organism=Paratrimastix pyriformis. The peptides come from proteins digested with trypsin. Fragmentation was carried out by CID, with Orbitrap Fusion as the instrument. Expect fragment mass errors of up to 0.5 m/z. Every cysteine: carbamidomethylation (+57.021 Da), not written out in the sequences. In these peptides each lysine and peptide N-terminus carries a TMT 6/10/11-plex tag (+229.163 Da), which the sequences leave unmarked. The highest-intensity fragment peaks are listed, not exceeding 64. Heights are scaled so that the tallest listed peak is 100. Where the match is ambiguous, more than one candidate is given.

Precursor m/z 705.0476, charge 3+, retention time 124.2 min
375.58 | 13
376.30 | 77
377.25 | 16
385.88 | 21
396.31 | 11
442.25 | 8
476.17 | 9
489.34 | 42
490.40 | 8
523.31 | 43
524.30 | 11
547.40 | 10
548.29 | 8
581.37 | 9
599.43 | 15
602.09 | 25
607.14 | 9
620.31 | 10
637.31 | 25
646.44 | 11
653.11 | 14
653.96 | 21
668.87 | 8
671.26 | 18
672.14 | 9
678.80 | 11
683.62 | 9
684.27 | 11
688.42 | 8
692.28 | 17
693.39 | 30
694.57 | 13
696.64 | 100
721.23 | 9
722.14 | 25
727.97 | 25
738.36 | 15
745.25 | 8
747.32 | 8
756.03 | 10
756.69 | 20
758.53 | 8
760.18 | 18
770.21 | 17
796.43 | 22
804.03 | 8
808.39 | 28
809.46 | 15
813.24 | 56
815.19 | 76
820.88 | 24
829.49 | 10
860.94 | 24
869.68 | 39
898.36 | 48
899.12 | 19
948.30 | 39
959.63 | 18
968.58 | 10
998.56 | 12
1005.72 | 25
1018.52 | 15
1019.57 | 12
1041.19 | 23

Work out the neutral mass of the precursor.
The value is 2112.121 Da, the product of (m/z − 1.00728) and 3.

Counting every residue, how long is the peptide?
14 residues long.

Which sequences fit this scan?
- FVACTPLGCM[Oxidation]ELLK, 99%

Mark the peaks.
376.30 = y1+, 489.34 = y2+, 476.17 = b2+, 547.40 = b3+, 808.39 = b5+, 1018.52 = b7+, 813.24 = b12++, 869.68 = b13++, 747.32 = b11-H2O++, 490.40 = y2+ iso1, 809.46 = b5+ iso1

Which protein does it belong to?
Bifunctional protein FolD 2 (PAPYR_3253, A0ABQ8USU7), residues 150 to 163.

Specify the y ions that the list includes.
y1 and y2.

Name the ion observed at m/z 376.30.
Peak m/z 376.30 -> y1+: the last residue (K), charge 1+.

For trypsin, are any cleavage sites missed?
Missed sites: 0.